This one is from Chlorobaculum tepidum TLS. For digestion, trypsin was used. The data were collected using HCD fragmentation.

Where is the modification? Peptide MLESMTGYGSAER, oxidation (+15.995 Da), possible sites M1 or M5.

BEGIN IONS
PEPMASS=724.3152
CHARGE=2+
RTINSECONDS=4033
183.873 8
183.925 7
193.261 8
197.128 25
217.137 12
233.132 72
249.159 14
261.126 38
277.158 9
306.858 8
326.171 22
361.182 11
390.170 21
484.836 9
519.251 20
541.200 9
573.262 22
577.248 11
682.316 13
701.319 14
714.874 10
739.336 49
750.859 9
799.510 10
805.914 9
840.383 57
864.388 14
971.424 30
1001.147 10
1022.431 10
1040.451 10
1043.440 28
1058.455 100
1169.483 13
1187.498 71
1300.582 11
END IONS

M1 carries the modification: M(+15.99)LESMTGYGSAER. The signal assigned to b2 at 261.126, y10 at 1058.455 and y11 at 1187.498 is compatible with M1 and not with M5.

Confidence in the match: 99%
Ion assignments:
1058.455  y10
233.132  a2
1187.498  y11
840.383  y8
739.336  y7
261.126  b2
971.424  y9
197.128  b2-64
326.171  b3-64
390.170  b3
519.251  y5
1169.483  y11-18
682.316  y6
1300.582  y12
1040.451  y10-18